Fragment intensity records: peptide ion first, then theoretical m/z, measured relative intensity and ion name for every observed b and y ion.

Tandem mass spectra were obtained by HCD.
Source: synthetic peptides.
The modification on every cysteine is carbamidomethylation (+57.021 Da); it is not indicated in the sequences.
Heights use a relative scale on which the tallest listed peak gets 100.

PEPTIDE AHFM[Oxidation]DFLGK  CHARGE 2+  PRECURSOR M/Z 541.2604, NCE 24
147.113 7 y1
204.134 24 y2
209.103 93 b2
317.218 5 y3
356.172 14 b3
437.212 2 y7^2
464.287 14 y4
503.207 2 b4
505.742 54 y8^2
579.314 4 y5
618.234 12 b5
726.349 16 y6
765.302 8 b6
873.417 100 y7
878.387 14 b7
935.408 6 b8
1010.476 2 y8

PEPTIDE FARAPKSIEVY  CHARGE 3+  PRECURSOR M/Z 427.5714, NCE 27
182.081 100 y1
219.113 4 b2
281.150 7 y2
336.203 5 b6^2
375.214 5 b3
379.719 6 b7^2
436.261 11 b8^2
446.251 10 b4
500.782 38 b9^2
543.304 3 b5
550.317 24 b10^2
567.319 1 y10^2
671.399 18 b6
758.431 5 b7
871.515 3 b8
1000.557 2 b9

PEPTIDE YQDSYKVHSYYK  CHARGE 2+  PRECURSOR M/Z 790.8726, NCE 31
147.113 42 y1
292.129 81 b2
310.176 70 y2
407.156 37 b3
473.239 28 y3
494.188 16 b4
554.757 15 b9^2
560.271 56 y4
587.798 15 y9^2
636.288 20 b10^2
645.312 41 y10^2
657.251 6 b5
697.330 69 y5
709.341 37 y11^2
717.820 21 b11^2
796.399 63 y6
884.415 26 b7
924.494 40 y7
1021.474 18 b8
1087.557 29 y8
1108.506 15 b9
1174.589 44 y9
1271.569 35 b10
1289.616 100 y10
1434.632 6 b11

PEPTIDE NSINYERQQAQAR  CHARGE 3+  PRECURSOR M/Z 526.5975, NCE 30
175.119 5 y1
202.082 10 b2
315.166 3 b3
374.215 2 y3
429.239 7 y7^2
445.252 4 y4
493.760 10 y8^2
575.292 23 y9^2
632.313 100 y10^2
688.855 33 y11^2
701.369 2 y6
732.371 18 y12^2

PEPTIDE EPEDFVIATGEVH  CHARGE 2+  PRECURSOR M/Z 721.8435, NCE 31
156.077 79 y1
227.103 11 b2
255.145 41 y2
384.188 5 y3
441.209 32 y4
471.172 4 b4
542.257 46 y5
613.294 89 y6
618.241 9 b5
717.309 5 b6
726.378 100 y7
825.446 45 y8
830.393 4 b7
972.515 14 y9
1087.542 11 y10
1216.584 9 y11